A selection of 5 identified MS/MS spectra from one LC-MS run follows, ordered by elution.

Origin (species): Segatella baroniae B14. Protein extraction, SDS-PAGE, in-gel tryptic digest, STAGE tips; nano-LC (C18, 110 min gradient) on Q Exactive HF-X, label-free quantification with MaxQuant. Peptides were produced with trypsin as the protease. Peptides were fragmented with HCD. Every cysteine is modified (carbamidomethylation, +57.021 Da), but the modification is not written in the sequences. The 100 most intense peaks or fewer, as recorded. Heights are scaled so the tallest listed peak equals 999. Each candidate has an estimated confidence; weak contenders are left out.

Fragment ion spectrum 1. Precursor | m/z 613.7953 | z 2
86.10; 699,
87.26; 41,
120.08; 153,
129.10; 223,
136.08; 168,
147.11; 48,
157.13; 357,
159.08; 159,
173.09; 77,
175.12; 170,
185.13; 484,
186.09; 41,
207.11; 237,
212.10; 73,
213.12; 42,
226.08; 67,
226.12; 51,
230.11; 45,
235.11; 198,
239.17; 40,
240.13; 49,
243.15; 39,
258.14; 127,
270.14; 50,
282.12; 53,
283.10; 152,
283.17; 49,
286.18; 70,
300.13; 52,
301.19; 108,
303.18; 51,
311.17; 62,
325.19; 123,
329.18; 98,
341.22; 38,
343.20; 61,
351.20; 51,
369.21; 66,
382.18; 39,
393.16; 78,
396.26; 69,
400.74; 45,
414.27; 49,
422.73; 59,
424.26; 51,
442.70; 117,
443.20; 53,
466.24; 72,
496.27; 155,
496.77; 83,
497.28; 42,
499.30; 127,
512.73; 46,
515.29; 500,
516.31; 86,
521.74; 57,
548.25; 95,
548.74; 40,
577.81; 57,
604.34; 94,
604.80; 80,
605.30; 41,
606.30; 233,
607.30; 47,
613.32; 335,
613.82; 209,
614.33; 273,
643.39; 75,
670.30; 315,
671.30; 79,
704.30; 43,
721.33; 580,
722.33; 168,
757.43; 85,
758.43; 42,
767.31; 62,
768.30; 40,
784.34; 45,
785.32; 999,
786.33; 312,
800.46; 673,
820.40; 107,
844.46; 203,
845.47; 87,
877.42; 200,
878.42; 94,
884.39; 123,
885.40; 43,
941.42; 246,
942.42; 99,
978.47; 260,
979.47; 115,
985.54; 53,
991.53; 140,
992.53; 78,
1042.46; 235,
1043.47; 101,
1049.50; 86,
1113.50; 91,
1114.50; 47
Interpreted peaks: 175.12 [y1 +R] | 303.18 [y2 +Q] | 466.24 [y3 +Y] | 670.30 [y5 +GM(ox)] | 785.32 [y6 +N(deam)] | 393.16 [y6^2] | 884.39 [y7 +V] | 442.70 [y7^2] | 941.42 [y8 +G] | 1042.46 [y9 +T] | 521.74 [y9^2] | 1113.50 [y10 +A] | 185.13 [b2 +IA] | 286.18 [b3 +T] | 343.20 [b4 +G] | 606.30 [y5-CH4SO] | 721.33 [y6-CH4SO] | 768.30 [y6-NH3] | 820.40 [y7-CH4SO] | 877.42 [y8-CH4SO] | 978.47 [y9-CH4SO] | 512.73 [y9-H2O^2] | 1049.50 [y10-CH4SO] | 548.25 [y10-H2O^2] | 548.74 [y10-NH3^2] | 325.19 [b4-H2O] | 424.26 [b5-H2O] | 157.13 [a2] | 159.08 [TG internal] | 173.09 [AT internal] | 212.10 [ATG-H2O internal] | 230.11 [ATG internal] | 240.13 [TGV-H2O internal] | 258.14 [TGV internal] | 329.18 [ATGV internal] | 86.10 [imm L/I] | 136.08 [imm Y] | 443.20 [y7^2 M+1] | 607.30 [y5-CH4SO M+1] | 671.30 [y5 M+1] | 722.33 [y6-CH4SO M+1] | 786.33 [y6 M+1] | 878.42 [y8-CH4SO M+1] | 885.40 [y7 M+1] | 942.42 [y8 M+1] | 979.47 [y9-CH4SO M+1] | 1043.47 [y9 M+1] | 1114.50 [y10 M+1]
Putative IDs: {"IATGVN(deam)GM(ox)YQR": "99%"}
Modifications: deamidation on N6 and oxidation on M8 | Theoretical neutral mass: 1225.5761 Da | Mass error: -0.1 ppm

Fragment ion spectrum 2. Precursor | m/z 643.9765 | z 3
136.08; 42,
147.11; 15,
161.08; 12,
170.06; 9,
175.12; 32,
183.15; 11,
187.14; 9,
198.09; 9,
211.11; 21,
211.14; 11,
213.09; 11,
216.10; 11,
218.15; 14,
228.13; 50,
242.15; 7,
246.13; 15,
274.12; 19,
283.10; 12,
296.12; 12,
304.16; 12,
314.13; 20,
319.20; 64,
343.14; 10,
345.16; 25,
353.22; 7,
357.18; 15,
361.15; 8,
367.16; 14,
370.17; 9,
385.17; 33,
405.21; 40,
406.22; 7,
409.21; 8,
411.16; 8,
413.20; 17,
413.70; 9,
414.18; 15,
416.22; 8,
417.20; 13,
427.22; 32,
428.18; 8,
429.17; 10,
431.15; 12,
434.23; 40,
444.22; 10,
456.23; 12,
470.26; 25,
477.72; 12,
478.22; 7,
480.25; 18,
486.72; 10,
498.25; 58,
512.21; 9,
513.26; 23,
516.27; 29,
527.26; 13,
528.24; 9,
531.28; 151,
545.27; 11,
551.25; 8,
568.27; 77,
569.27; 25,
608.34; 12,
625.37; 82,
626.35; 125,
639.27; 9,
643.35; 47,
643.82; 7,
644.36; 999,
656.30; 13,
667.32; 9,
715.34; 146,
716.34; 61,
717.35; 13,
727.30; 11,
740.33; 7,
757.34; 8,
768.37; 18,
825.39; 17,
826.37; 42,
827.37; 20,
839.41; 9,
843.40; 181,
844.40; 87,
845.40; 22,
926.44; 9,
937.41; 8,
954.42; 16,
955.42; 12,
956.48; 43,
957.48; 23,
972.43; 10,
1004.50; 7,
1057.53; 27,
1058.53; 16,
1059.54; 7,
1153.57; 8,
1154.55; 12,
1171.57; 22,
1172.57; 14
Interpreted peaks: 175.12 [y1 +R] | 304.16 [y2 +E] | 405.21 [y3 +T] | 568.27 [y4 +Y] | 715.34 [y5 +F] | 843.40 [y6 +Q] | 956.48 [y7 +L] | 1057.53 [y8 +T] | 1171.57 [y9 +N] | 228.13 [b2 +VQ] | 357.18 [b3 +E] | 528.24 [b5 +GN] | 656.30 [b6 +Q] | 972.43 [b9 +TNT] | 551.25 [y4-NH3] | 825.39 [y6-H2O] | 826.37 [y6-NH3] | 413.20 [y6-H2O^2] | 1153.57 [y9-H2O] | 1154.55 [y9-NH3] | 211.11 [b2-NH3] | 639.27 [b6-NH3] | 954.42 [b9-H2O] | 198.09 [TN-H2O internal] | 216.10 [TN internal] | 242.15 [LQ internal] | 429.17 [QEGN internal] | 136.08 [imm Y] | 406.22 [y3 M+1] | 413.70 [y6-H2O^2 M+1] | 569.27 [y4 M+1] | 716.34 [y5 M+1] | 717.35 [y5 M+2] | 827.37 [y6-NH3 M+1] | 844.40 [y6 M+1] | 845.40 [y6 M+2] | 955.42 [b9-H2O M+1] | 957.48 [y7 M+1] | 1058.53 [y8 M+1] | 1059.54 [y8 M+2] | 1172.57 [y9 M+1]
Putative IDs: {"VQEGNQTNTLQFYTER via the M+2 peak": "99%"}
Modifications: none | Theoretical neutral mass: 1926.9072 Da

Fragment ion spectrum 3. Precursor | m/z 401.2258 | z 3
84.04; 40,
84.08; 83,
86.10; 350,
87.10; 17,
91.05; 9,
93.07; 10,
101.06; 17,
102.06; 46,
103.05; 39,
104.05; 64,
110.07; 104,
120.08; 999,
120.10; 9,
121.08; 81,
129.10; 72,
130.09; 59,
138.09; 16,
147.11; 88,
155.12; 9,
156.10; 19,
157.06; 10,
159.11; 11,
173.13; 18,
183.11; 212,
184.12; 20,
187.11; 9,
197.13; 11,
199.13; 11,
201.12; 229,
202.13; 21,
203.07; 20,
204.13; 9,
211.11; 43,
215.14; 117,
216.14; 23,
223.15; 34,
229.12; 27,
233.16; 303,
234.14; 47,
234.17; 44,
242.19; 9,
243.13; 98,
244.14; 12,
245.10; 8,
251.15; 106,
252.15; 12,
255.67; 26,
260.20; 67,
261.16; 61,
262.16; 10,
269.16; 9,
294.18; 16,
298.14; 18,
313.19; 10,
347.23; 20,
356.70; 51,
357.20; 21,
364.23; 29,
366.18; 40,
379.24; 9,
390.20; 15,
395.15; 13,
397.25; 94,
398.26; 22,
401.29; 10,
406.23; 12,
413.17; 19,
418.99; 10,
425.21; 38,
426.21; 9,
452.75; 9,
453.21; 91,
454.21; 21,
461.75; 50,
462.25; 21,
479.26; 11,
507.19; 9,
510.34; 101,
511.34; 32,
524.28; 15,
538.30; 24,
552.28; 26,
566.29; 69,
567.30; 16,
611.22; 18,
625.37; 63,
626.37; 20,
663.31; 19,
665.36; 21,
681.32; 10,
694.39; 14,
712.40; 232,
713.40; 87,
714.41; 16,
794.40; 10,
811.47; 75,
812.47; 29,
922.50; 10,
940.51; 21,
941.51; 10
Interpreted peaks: 147.11 [y1 +K] | 260.20 [y2 +L] | 397.25 [y3 +H] | 199.13 [y3^2] | 510.34 [y4 +L] | 255.67 [y4^2] | 625.37 [y5 +D] | 313.19 [y5^2] | 712.40 [y6 +S] | 356.70 [y6^2] | 811.47 [y7 +V] | 406.23 [y7^2] | 940.51 [y8 +E] | 261.16 [b2 +FL] | 390.20 [b3 +E] | 129.10 [y1-H2O] | 130.09 [y1-NH3] | 242.19 [y2-H2O] | 379.24 [y3-H2O] | 694.39 [y6-H2O] | 922.50 [y8-H2O] | 461.75 [y8-H2O^2] | 233.16 [a2] | 159.11 [VS-CO internal] | 187.11 [VS internal] | 201.12 [EV-CO internal] | 203.07 [SD internal] | 211.11 [EV-H2O internal] | 215.14 [LE-CO internal] | 223.15 [LH-CO internal] | 229.12 [EV internal] | 243.13 [LE internal] | 251.15 [LH internal] | 364.23 [LHL internal] | 366.18 [DLH internal] | 453.21 [SDLH internal] | 479.26 [DLHL internal] | 84.04 [imm E-H2O] | 84.08 [imm K-NH3] | 86.10 [imm L/I] | 102.06 [imm E] | 110.07 [imm H] | 120.08 [imm F] | 87.10 [imm L/I M+1] | 121.08 [imm F M+1] | 202.13 [EV-CO internal M+1] | 234.17 [a2 M+1] | 244.14 [LE internal M+1] | 252.15 [LH internal M+1] | 262.16 [b2 M+1] | 357.20 [y6^2 M+1] | 398.26 [y3 M+1] | 454.21 [SDLH internal M+1] | 462.25 [y8-H2O^2 M+1] | 511.34 [y4 M+1] | 626.37 [y5 M+1] | 713.40 [y6 M+1] | 714.41 [y6 M+2] | 812.47 [y7 M+1] | 941.51 [y8 M+1]
Putative IDs: {"FLEVSDLHLK via the M+1 peak": "99%"}
Modifications: none | Theoretical neutral mass: 1199.6550 Da

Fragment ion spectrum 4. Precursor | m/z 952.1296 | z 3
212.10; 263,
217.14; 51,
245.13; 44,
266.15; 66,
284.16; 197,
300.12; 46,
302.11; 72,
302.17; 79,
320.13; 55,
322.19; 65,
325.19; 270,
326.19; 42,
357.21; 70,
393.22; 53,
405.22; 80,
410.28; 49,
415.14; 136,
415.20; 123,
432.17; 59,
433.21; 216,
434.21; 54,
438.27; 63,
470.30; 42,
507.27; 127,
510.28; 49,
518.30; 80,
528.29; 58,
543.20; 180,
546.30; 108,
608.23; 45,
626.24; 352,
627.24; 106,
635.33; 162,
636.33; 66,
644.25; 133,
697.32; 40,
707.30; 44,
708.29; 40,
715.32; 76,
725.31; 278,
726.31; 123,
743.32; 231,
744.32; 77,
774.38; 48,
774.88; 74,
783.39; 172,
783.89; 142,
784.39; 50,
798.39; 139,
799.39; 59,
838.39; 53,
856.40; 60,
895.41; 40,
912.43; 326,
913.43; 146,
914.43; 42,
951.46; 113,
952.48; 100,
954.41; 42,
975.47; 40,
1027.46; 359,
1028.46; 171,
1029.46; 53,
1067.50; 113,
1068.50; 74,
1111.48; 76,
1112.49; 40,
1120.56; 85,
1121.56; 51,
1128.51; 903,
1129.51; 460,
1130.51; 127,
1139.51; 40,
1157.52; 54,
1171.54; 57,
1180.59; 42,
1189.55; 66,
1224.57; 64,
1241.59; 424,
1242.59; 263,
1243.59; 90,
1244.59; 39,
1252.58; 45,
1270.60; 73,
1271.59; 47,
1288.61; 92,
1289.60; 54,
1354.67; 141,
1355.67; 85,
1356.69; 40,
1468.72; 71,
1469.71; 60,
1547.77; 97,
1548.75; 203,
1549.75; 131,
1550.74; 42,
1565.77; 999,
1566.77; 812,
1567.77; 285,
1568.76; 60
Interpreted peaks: 322.19 [y2 +FR] | 393.22 [y3 +A] | 507.27 [y4 +N] | 635.33 [y5 +Q] | 798.39 [y6 +Y] | 912.43 [y7 +N] | 1027.46 [y8 +D] | 1128.51 [y9 +T] | 1241.59 [y10 +L] | 1354.67 [y11 +L] | 1468.72 [y12 +N] | 1565.77 [y13 +P] | 783.39 [y13^2] | 302.17 [b3 +LST] | 433.21 [b4 +M] | 546.30 [b5 +I] | 1189.55 [b11] | 1288.61 [b12 +V] | 1111.48 [y9-NH3] | 1224.57 [y10-NH3] | 1547.77 [y13-H2O] | 1548.75 [y13-NH3] | 774.38 [y13-H2O^2] | 774.88 [y13-NH3^2] | 284.16 [b3-H2O] | 415.20 [b4-H2O] | 528.29 [b5-H2O] | 1171.54 [b11-H2O] | 1270.60 [b12-H2O] | 405.22 [a4] | 518.30 [a5] | 212.10 [PN internal] | 217.14 [MI-CO internal] | 245.13 [MI internal] | 300.12 [PSD internal] | 302.11 [STM-H2O internal] | 320.13 [STM internal] | 325.19 [PNL internal] | 438.27 [PNLL internal] | 543.20 [PSDDQ internal] | 644.25 [PSDDQT internal] | 326.19 [PNL internal M+1] | 434.21 [b4 M+1] | 636.33 [y5 M+1] | 783.89 [y13^2 M+1] | 784.39 [y13^2 M+2] | 799.39 [y6 M+1] | 913.43 [y7 M+1] | 914.43 [y7 M+2] | 1028.46 [y8 M+1] | 1029.46 [y8 M+2] | 1112.49 [y9-NH3 M+1] | 1129.51 [y9 M+1] | 1130.51 [y9 M+2] | 1242.59 [y10 M+1] | 1243.59 [y10 M+2] | 1244.59 [y10 M+3] | 1289.60 [b12 M+1] | 1355.67 [y11 M+1] | 1356.69 [y11 M+2] | 1469.71 [y12 M+1] | 1549.75 [y13-NH3 M+1] | 1550.74 [y13-NH3 M+2] | 1566.77 [y13 M+1] | 1567.77 [y13 M+2] | 1568.76 [y13 M+3]
Putative IDs: {"LSTMIPSDDQTVPNLLTDNYQNAFR via the M+1 peak": "99%"}
Modifications: none | Theoretical neutral mass: 2852.3651 Da

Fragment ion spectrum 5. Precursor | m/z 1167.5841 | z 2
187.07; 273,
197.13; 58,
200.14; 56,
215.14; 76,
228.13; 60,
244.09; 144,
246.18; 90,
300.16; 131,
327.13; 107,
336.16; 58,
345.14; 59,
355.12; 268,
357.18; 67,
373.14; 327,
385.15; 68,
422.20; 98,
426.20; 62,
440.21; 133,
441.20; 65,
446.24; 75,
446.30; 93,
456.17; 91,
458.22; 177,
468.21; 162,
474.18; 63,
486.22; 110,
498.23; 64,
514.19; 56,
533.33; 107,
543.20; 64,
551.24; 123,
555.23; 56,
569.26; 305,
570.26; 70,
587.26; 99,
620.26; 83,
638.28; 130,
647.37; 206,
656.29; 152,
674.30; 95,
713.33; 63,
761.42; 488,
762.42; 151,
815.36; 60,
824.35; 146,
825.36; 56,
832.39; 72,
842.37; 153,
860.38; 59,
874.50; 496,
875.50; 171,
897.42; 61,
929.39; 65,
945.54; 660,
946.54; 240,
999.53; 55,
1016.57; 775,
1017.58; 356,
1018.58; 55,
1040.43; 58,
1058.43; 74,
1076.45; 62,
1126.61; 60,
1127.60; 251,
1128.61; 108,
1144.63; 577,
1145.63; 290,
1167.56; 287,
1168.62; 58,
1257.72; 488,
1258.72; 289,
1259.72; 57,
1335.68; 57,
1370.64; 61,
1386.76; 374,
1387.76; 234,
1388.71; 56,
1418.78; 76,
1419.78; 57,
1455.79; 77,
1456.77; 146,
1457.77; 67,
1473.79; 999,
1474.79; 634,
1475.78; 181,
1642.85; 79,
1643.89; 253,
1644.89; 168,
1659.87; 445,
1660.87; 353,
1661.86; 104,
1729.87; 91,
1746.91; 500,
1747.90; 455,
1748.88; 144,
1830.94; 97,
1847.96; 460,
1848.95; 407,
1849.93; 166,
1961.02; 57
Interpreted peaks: 246.18 [y2 +VK] | 446.30 [y4 +SI] | 533.33 [y5 +S] | 647.37 [y6 +N] | 761.42 [y7 +N] | 874.50 [y8 +L] | 945.54 [y9 +A] | 1016.57 [y10 +A] | 1144.63 [y11 +Q] | 1257.72 [y12 +L] | 1386.76 [y13 +E] | 1473.79 [y14 +S] | 1659.87 [y15 +W] | 1746.91 [y16 +S] | 1847.96 [y17 +T] | 1961.02 [y18 +I] | 187.07 [b2 +EG] | 244.09 [b3 +G] | 373.14 [b4 +E] | 486.22 [b5 +I] | 587.26 [b6 +T] | 674.30 [b7 +S] | 860.38 [b8 +W] | 1076.45 [b10 +SE] | 1126.61 [y11-H2O] | 1127.60 [y11-NH3] | 1455.79 [y14-H2O] | 1456.77 [y14-NH3] | 1642.85 [y15-NH3] | 1729.87 [y16-NH3] | 1830.94 [y17-NH3] | 355.12 [b4-H2O] | 468.21 [b5-H2O] | 569.26 [b6-H2O] | 656.29 [b7-H2O] | 842.37 [b8-H2O] | 1058.43 [b10-H2O] | 1370.64 [b13-H2O] | 345.14 [a4] | 458.22 [a5] | 197.13 [IT-H2O internal] | 200.14 [LN-CO internal] | 215.14 [IT internal] | 228.13 [LN internal] | 300.16 [GEI internal] | 570.26 [b6-H2O M+1] | 762.42 [y7 M+1] | 875.50 [y8 M+1] | 946.54 [y9 M+1] | 1017.58 [y10 M+1] | 1018.58 [y10 M+2] | 1128.61 [y11-NH3 M+1] | 1145.63 [y11 M+1] | 1258.72 [y12 M+1] | 1259.72 [y12 M+2] | 1387.76 [y13 M+1] | 1457.77 [y14-NH3 M+1] | 1474.79 [y14 M+1] | 1475.78 [y14 M+2] | 1660.87 [y15 M+1] | 1661.86 [y15 M+2] | 1747.90 [y16 M+1]
Putative IDs: {"EGGEITSWSELQAALNNSSIVK via the M+1 peak": "99%"}
Modifications: none | Theoretical neutral mass: 2332.1547 Da